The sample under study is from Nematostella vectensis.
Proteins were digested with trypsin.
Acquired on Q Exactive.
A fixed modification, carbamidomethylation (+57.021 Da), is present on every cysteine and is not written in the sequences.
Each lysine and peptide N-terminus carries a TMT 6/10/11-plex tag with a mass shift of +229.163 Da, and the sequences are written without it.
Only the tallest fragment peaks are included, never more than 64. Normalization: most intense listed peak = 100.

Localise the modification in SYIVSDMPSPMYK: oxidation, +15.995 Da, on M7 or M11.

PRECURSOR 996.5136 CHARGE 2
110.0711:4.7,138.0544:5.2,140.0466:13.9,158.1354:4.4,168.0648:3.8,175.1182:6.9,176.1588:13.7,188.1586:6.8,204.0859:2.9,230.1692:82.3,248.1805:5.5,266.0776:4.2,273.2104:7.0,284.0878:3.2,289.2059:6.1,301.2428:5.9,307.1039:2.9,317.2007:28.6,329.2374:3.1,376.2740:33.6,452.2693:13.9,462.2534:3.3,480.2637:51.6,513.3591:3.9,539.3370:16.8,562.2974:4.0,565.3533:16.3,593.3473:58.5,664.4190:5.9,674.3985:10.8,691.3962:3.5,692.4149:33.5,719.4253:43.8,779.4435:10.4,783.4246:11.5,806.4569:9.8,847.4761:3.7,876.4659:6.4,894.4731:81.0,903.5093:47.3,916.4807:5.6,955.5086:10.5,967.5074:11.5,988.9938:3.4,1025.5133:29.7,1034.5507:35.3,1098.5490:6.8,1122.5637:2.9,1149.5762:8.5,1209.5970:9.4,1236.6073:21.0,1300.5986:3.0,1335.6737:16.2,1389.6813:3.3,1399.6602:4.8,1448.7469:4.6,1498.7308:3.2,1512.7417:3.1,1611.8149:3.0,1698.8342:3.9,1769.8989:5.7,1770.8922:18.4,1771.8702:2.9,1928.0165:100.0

Placement on M11 fits y4 at 783.4246, y6 at 967.5074 and b7 at 1025.5133; placement on M7 does not. Site assignment: M11 (SYIVSDMPSPM[Oxidation]YK).

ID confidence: 99%
Matched peaks: 376.27 y1, 539.34 y2, 783.42 y4, 967.51 y6, 1098.55 y7, 1300.60 y9, 317.20 b1, 480.26 b2, 593.35 b3, 692.41 b4, 779.44 b5, 894.47 b6, 1025.51 b7, 1122.56 b8, 1209.60 b9, 719.43 y4-CH4SO, 806.46 y5-CH4SO, 903.51 y6-CH4SO, 1034.55 y7-CH4SO, 1149.58 y8-CH4SO, 1236.61 y9-CH4SO, 1335.67 y10-CH4SO, 1611.81 y12-CH4SO, 462.25 b2-H2O, 674.40 b4-H2O, 876.47 b6-H2O, 1389.68 b11-CH4SO, 289.21 a1, 452.27 a2, 565.35 a3, 664.42 a4, 230.17 intact tag